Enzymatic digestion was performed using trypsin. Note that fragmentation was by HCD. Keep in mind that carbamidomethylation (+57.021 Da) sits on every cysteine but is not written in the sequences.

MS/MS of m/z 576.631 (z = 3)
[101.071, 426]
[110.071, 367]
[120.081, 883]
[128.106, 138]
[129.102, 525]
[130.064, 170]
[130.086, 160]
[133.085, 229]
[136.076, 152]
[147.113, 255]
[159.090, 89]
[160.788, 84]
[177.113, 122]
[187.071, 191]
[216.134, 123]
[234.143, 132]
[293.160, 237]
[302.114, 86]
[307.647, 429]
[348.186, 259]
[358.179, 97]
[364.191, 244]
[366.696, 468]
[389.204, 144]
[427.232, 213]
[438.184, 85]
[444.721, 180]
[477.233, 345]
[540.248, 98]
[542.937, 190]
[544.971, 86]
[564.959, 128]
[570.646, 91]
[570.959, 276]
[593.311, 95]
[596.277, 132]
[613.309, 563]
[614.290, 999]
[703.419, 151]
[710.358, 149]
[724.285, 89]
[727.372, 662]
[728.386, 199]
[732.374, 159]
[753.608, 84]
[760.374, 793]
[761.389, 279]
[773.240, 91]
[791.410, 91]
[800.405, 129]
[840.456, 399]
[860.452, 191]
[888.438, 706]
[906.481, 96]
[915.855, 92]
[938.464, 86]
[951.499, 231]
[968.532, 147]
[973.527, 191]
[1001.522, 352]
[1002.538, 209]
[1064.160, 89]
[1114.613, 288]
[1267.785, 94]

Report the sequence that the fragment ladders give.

The precursor at m/z 576.631 with charge 3+ has a neutral mass of 1726.871 Da.

y series read C-terminus first; origin at water plus a proton (19.018):
y1 147.113: +128.095 = K
y2 234.143: +87.030 = S
y3 348.186: +114.043 = N
y4 477.233: +129.047 = E
y5 614.290: +137.057 = H
y6 727.372: +113.082 = L/I
y7 840.456: +113.084 = L/I
Subtract the last y ion from the whole peptide (MH+): 887.42 = unidentified residues

Stepping through the b ions from the N-terminus, beginning from a proton (1.007):
b? 427.232: +426.225 = unidentified residues
b? 613.309: +186.077 = W
b? 760.374: +147.065 = F
b? 888.438: +128.064 = Q
b? 1001.522: +113.084 = L/I
b? 1114.613: +113.091 = L/I

Putting the steps together: [426.225 Da]WFQLLHENSK. This is not a full sequence. L is written for L/I.

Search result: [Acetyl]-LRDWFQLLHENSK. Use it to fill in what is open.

426.225: [Acetyl]-LRD, 426.223 by calculation
The whole peptide comes to 1726.879 Da, against 1726.871 measured.

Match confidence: almost certain
Assignments: [(147.113, "y_1"), (234.143, "y_2"), (348.186, "y_3"), (477.233, "y_4"), (614.290, "y_5"), (307.647, "y_5²⁺"), (727.372, "y_6"), (364.191, "y_6²⁺"), (840.456, "y_7"), (427.232, "b_3"), (613.309, "b_4"), (760.374, "b_5"), (888.438, "b_6"), (444.721, "b_6²⁺"), (1001.522, "b_7"), (1114.613, "b_8"), (129.102, "y_1-H2O"), (130.086, "y_1-NH3"), (216.134, "y_2-H2O"), (710.358, "y_6-NH3"), (951.499, "y_8-NH3"), (596.277, "b_4-NH3"), (128.106, "a_1"), (973.527, "a_7"), (570.959, "prec-NH3³⁺"), (302.114, "int. DW"), (101.071, "imm(Q)"), (110.071, "imm(H)"), (120.081, "imm(F)"), (159.090, "imm(W)")]